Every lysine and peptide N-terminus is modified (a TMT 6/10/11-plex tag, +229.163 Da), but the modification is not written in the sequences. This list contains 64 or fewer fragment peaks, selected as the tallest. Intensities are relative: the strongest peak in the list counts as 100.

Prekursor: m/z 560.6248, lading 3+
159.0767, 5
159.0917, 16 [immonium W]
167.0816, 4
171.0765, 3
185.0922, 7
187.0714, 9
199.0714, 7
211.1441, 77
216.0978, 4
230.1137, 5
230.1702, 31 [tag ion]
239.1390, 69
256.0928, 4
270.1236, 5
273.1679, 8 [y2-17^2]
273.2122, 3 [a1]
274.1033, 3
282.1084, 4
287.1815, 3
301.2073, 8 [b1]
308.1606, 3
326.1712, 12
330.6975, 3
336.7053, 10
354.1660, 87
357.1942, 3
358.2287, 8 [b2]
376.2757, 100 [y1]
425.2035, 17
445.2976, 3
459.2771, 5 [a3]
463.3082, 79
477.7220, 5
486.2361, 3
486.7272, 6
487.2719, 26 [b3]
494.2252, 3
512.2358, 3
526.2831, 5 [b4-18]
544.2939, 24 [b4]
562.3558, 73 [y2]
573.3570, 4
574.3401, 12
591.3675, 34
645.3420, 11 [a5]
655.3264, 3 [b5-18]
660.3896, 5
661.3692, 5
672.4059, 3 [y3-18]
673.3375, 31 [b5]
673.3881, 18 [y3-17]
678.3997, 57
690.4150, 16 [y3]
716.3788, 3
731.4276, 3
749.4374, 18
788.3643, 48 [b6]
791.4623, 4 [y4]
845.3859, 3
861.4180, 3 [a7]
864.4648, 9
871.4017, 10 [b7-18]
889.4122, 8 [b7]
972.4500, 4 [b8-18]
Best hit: AGEGEDTTQWK - 0.99
Calculated mass: 1678.8568 Da
Precursor error: -2.5 ppm
Intensity explained: 44%
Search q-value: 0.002
Protein: LD07162p (vig, Q9V426)
Location: 317-327
Protein's organism: Drosophila melanogaster
Neutral mass: 1678.853 Da
Residues whose order the peaks leave open: none

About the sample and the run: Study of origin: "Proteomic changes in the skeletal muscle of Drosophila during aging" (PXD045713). Species: Drosophila melanogaster. Sample conditions: run type: fraction series; strain: w1118; material: thorax (skeletal muscle), male; mixed conditions: age 1 week and 8 weeks; fraction: 3. For digestion, trypsin was used. Instrument = Orbitrap Fusion; fragmentation = HCD.